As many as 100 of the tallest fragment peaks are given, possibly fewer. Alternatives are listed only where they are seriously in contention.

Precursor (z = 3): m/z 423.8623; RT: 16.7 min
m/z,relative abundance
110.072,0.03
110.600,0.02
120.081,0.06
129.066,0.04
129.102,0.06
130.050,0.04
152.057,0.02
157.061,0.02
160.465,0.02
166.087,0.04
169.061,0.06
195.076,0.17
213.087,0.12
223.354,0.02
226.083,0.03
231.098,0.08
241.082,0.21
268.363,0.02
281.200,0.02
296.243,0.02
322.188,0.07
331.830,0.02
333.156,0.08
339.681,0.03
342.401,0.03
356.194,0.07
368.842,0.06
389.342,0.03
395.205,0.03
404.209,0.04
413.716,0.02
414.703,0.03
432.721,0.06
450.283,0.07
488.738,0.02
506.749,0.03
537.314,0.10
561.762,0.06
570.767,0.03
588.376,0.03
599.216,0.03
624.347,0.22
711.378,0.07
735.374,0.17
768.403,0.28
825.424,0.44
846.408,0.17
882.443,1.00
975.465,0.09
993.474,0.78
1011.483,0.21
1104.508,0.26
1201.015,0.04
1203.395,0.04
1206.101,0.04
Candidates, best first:
#1 EEEGGGSSSKRF, high
Modifications: none | Mass error: +1.4 ppm | Explained intensity: 66% | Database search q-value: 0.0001 | Species: Homo sapiens | Residues the ladder does not order: none
Identified fragments: 882.443 = y9, 993.474 = y10-H2O, 825.424 = y8, 768.403 = y7, 624.347 = y5, 1011.483 = y10, 241.082 = b2-H2O, 537.314 = y4, 231.098 = a2, 450.283 = y3, 322.188 = y2, 711.378 = y6, 356.194 = y6^2+, 120.081 = imm F, 432.721 = y9-H2O^2+, 561.762 = y11-H2O^2+, 166.087 = y1, 404.209 = y8-H2O^2+, 570.767 = y11^2+

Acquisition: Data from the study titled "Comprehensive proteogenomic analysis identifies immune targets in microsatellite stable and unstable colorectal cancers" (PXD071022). The origin of the sample is Homo sapiens. Sample conditions: material: primary tumor tissue (sigmoid colon); clinical group: colon adenocarcinoma; extract: HLA class I peptides (W6/32 immunoprecipitation). There was no protease digestion in this experiment. The peptides were measured on Orbitrap Ascend.